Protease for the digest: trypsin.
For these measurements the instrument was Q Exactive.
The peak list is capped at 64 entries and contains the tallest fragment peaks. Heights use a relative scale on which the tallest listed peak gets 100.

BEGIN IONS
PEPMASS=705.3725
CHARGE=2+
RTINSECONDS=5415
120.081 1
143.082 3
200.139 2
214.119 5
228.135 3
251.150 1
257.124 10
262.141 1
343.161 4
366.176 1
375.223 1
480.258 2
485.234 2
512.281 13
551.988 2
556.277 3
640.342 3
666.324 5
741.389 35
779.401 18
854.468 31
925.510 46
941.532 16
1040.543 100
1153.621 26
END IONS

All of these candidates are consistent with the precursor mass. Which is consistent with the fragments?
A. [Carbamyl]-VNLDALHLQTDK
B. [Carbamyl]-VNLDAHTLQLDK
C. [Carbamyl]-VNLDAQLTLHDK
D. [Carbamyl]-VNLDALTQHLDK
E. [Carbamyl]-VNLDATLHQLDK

Best fit: D

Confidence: 85%
Annotation:
- y2, 262.141
- y3, 375.223
- y4, 512.281
- y5, 640.342
- y6, 741.389
- y7, 854.468
- y8, 925.510
- y9, 1040.543
- y10, 1153.621
- b1, 143.082
- b2, 257.124
- b4, 485.234
- b5, 556.277
- internal-NL-CO, 200.139
- internal-NL, 228.135
- internal-HL, 251.150
- internal-NLD, 343.161
- internal-HLD, 366.176
- internal-LTQH, 480.258